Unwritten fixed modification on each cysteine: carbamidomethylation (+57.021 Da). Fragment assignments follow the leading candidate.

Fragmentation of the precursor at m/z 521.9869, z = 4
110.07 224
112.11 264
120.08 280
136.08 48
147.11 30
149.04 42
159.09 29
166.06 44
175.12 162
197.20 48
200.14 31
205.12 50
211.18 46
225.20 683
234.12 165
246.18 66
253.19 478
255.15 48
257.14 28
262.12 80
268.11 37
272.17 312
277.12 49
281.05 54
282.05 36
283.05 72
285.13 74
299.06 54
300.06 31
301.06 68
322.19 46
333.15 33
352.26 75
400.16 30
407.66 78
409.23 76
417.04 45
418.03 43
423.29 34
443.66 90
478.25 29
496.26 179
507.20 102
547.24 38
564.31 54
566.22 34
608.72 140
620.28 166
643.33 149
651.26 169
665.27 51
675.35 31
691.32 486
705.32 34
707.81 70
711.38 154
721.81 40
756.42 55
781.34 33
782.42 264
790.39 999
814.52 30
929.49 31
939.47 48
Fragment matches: [(175.12, "y1"), (272.17, "y2"), (409.23, "y3"), (205.12, "y3 2+"), (496.26, "y4"), (643.33, "y5"), (756.42, "y6"), (705.32, "y12 2+"), (285.13, "b2"), (400.16, "b3"), (443.66, "b7 2+"), (608.72, "b10 2+"), (665.27, "b11 2+"), (721.81, "b12 2+"), (255.15, "y2-NH3"), (478.25, "y4-H2O"), (257.14, "a2"), (110.07, "imm(H)"), (120.08, "imm(F)"), (136.08, "imm(Y)"), (159.09, "imm(W)")]
Best candidate: FHDYLGDSWGILFSHPR plus a calcium ion in place of two protons (+37.947 Da), site not determined
Certainty: 0.90
Protein match: Peroxiredoxin-6 (PRDX6, O77834); Residues: 25-41; Species: Bos taurus

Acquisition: The sample analysed here came from Bos taurus. Conditions of this sample: strain: Holstein; material: rumen epithelium. Protease for the digest: trypsin. Tandem mass spectra were obtained on Q Exactive HF by means of HCD fragmentation.